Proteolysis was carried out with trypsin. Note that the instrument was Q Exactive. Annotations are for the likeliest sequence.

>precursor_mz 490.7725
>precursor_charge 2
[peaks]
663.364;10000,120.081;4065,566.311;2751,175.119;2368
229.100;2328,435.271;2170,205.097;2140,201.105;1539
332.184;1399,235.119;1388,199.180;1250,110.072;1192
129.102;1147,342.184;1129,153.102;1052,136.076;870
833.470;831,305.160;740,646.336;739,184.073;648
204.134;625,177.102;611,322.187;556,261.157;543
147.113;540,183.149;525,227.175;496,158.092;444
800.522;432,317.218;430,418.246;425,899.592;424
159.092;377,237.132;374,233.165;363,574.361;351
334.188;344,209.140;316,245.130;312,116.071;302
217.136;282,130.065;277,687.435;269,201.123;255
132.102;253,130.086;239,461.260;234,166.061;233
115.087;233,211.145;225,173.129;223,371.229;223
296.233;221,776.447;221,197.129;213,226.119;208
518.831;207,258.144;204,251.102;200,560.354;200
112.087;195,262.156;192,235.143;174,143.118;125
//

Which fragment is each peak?
175.119 y1 | 322.187 y2 | 435.271 y3 | 566.311 y4 | 663.364 y5 | 332.184 y5(2+) | 776.447 y6 | 833.470 y7 | 205.097 b2 | 158.092 y1-NH3 | 305.160 y2-NH3 | 418.246 y3-NH3 | 646.336 y5-NH3 | 177.102 a2 | 183.149 IP-CO internal | 201.105 PM-CO internal | 211.145 IP internal | 217.136 MI-CO internal | 229.100 PM internal | 233.165 IF-CO internal | 245.130 MI internal | 261.157 IF internal | 342.184 IPM internal | 112.087 immonium R-NH3 | 120.081 immonium F

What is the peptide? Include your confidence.
* FGIPMIFR, probability 0.99